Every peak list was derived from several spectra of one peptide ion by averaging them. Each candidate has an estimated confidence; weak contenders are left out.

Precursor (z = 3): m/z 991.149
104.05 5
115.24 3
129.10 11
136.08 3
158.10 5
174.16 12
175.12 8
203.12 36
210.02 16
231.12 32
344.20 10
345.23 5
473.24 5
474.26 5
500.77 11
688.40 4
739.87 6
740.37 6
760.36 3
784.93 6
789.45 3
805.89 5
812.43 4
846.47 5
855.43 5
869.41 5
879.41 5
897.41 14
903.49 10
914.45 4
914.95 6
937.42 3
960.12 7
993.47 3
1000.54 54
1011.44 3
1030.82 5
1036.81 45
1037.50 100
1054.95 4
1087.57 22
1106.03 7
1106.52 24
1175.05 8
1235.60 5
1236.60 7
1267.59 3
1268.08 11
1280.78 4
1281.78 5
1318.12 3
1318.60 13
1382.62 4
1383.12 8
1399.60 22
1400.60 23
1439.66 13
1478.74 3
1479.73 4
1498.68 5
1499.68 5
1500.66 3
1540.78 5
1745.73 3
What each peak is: 104.05: immonium M; 175.12: y_1; 203.12: a_2; 231.12: b_2; 344.20: b_3; 345.23: y_3; 473.24: b_4; 474.26: y_4; 500.77: y_10 2+; 688.40: y_6; 739.87: b_14 2+; 740.37: b_14 2+ 13C; 760.36: b_7; 789.45: y_7; 846.47: y_8; 869.41: a_8; 879.41: b_8-H2O; 897.41: b_8; 903.49: y_9; 914.45: y_26 3+; 1000.54: y_10; 1087.57: y_11; 1235.60: b_12; 1236.60: b_12 13C; 1478.74: b_14; 1479.73: b_14 13C
Assignment: MVLETGEHPGALKDM[Oxidation]VC[Carbamidomethyl]SPGGTTIEAVR
Assignment confidence: high, 99%
Chemical formula: C124H207N35O43S3 | Theoretical neutral mass: 2970.4249 Da | Matched intensity: 40% | Backbone bonds with an ion: 16 of 27 | Residues the ladder does not order: M1-V2, T5-E7, P9-L12, K13-D14, M15-C17, T23-I24, A26-V27

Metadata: The sample material stems from Escherichia coli. Peptides were fragmented with HCD.